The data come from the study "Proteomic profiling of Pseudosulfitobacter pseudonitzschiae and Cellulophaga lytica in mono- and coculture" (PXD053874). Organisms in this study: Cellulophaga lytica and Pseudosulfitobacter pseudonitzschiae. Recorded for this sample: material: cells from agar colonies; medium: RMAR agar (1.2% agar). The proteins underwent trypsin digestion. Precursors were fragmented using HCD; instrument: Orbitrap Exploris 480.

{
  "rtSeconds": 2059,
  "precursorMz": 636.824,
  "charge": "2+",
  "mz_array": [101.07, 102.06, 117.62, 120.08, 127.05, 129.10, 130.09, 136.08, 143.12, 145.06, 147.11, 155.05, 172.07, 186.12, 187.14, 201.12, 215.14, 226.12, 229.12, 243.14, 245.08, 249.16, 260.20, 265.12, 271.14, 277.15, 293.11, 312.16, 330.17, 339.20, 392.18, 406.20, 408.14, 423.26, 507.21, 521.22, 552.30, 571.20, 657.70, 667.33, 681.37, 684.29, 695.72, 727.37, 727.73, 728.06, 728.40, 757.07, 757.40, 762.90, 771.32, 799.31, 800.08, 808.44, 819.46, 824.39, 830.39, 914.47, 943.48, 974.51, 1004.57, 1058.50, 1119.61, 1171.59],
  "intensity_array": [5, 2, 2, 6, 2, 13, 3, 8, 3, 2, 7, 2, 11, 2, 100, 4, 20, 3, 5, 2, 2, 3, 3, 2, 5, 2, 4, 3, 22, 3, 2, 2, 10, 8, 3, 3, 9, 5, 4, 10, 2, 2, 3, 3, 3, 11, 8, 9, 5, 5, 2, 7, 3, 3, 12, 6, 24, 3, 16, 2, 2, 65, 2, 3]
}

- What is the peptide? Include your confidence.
  TLDLYDEYIK - near certain

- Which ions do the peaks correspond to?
  102.06,imm E
129.10,y1-18
130.09,y1-17
136.08,imm Y
147.11,y1
187.14,a2
201.12,internal-LD-28
215.14,b2
229.12,internal-LD
245.08,internal-DE
249.16,internal-LY-28
260.20,y2
265.12,internal-EY-28
277.15,internal-LY
293.11,internal-EY
312.16,b3-18
330.17,b3
392.18,internal-DLY
406.20,internal-EYI
408.14,internal-YDE
423.26,y3
507.21,internal-DLYD
552.30,y4
571.20,internal-YDEY
667.33,y5
830.39,y6
943.48,y7
1058.50,y8
1171.59,y9

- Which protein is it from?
  Collagen triple helix repeat-containing protein (Celly_0516, F0RA22, Cellulophaga lytica), residues 1639 to 1648.

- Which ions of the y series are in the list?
  y1, y2, y3, y4, y5, y6, y7, y8 and y9.

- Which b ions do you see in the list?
  b2 and b3.